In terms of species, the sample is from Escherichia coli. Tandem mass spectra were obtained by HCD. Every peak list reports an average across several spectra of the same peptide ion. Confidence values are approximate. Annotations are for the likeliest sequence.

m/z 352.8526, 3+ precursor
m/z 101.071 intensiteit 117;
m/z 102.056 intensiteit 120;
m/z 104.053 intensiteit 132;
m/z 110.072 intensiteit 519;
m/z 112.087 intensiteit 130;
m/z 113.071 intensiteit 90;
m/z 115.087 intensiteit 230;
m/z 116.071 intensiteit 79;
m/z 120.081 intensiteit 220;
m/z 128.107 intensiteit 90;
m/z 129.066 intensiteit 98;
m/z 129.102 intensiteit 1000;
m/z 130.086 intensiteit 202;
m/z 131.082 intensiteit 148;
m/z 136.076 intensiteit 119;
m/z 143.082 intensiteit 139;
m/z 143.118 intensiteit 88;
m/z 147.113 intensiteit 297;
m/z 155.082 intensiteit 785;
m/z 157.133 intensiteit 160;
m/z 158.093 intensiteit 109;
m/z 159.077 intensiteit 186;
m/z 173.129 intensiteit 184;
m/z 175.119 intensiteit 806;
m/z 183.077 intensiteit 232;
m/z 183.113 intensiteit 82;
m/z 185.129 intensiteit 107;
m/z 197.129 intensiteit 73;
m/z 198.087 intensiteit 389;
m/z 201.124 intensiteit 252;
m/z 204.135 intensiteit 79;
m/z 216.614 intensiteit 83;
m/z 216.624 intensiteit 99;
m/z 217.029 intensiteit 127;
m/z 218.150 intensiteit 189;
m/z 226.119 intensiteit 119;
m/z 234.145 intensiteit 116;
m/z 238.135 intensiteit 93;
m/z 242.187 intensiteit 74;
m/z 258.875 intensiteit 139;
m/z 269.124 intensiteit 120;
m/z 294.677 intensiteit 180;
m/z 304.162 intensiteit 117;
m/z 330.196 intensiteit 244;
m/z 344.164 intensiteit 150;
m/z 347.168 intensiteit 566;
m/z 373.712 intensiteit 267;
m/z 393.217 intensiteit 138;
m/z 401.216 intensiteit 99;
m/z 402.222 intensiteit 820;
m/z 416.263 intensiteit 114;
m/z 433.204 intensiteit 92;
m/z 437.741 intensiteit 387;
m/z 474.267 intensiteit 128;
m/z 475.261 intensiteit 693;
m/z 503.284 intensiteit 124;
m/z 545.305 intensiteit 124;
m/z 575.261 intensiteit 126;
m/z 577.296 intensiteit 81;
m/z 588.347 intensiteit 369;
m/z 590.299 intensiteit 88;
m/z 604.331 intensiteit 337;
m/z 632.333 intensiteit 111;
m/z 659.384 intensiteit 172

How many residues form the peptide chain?
The peptide has 11 residues.

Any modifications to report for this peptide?
Yes, the peptide is modified: cyclisation to pyroglutamate on E1.

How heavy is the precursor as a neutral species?
Neutral mass: 1055.536 Da; formula: (m/z − 1.00728) × 3.

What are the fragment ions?
175.119 is y1, 347.168 is y3, 475.261 is y4, 238.135 is y4++, 588.347 is y5, 294.677 is y5++, 659.384 is y6, 330.196 is y6++, 373.712 is y7++, 402.222 is y8++, 437.741 is y9++, 183.077 is b2, 158.093 is y1-NH3, 393.217 is y8-H2O++, 433.204 is b10-NH3++, 155.082 is a2, 226.119 is a3, 101.071 is internal AG-CO, 115.087 is internal AA-CO, 129.066 is internal AG, 131.082 is internal SA-CO, 143.082 is internal AA, 157.133 is internal AL-CO, 159.077 is internal SA, 185.129 is internal AL, 242.187 is internal LK, 112.087 is R-NH3 immonium

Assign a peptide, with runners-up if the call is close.
E[Glu->pyro-Glu]AAGSALKGDR, very high, 99%

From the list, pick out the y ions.
y1, y3, y4, y5, y6, y7, y8 and y9.

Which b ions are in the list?
b2.

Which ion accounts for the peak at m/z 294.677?
At m/z 294.677 the ion is y5++, which denotes the last 5 residues (LKGDR), charge 2+.